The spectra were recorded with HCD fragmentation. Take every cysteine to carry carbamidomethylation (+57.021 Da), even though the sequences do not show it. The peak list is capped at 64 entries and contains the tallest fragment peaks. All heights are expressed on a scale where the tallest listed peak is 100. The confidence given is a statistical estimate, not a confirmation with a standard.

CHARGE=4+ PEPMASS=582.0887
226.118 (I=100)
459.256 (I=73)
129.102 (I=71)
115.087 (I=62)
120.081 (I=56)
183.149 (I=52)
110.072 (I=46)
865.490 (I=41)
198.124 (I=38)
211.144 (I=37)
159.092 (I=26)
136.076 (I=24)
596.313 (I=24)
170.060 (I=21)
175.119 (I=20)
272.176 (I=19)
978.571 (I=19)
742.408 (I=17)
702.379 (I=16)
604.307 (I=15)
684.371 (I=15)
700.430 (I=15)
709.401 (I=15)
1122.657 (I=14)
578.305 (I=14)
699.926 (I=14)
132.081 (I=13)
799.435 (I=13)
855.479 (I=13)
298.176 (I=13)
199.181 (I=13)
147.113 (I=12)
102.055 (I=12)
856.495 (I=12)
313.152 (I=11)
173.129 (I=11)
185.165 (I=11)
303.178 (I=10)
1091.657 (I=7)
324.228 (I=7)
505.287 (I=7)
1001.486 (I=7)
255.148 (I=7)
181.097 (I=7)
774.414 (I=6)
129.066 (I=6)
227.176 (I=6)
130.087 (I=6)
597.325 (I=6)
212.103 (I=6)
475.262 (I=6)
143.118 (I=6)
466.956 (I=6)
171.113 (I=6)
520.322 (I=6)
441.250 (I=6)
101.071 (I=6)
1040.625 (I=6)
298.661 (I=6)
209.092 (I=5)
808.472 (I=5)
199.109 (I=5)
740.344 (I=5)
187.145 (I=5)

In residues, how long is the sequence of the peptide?
The peptide is 21 residues long.

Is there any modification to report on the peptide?
No, there is none to report.

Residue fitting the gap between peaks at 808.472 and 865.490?
The step is 57.018; glycine (G) has residue mass 57.021 and matches it.

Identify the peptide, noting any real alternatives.
1) PQPLSFKEPPLLLGVLHPNTK, firm, 99%

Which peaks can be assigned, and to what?
101.07 -> immonium Q, 102.06 -> immonium E, 110.07 -> immonium H, 120.08 -> immonium F, 129.10 -> y(1)-H2O, 130.09 -> y(1)-NH3, 143.12 -> internal LG-CO, 147.11 -> y(1), 171.11 -> internal LG, 183.15 -> internal PL-CO, 198.12 -> a(2), 199.18 -> internal LL-CO, 209.09 -> b(2)-NH3, 211.14 -> internal PL, 212.10 -> internal PN, 226.12 -> b(2), 227.18 -> internal LL, 298.18 -> internal PLS, 298.66 -> y(5) 2+, 313.15 -> internal PNT, 324.23 -> internal PLL, 459.26 -> y(4), 466.96 -> y(13) 3+, 578.31 -> y(5)-H2O, 596.31 -> y(5), 699.93 -> y(13) 2+, 700.43 -> y(13) 2+ iso1, 702.38 -> internal PLSFKE, 709.40 -> y(6), 808.47 -> y(7), 865.49 -> y(8), 978.57 -> y(9), 1091.66 -> y(10)

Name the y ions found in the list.
y1, y4, y5, y6, y7, y8, y9, y10 and y13.

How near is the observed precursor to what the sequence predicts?
Calculated m/z 582.0887 implies an error of 0.0 ppm.

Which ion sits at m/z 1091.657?
The signal at m/z 1091.657 is annotated y(10): the last 10 residues (LLGVLHPNTK), charge 1+.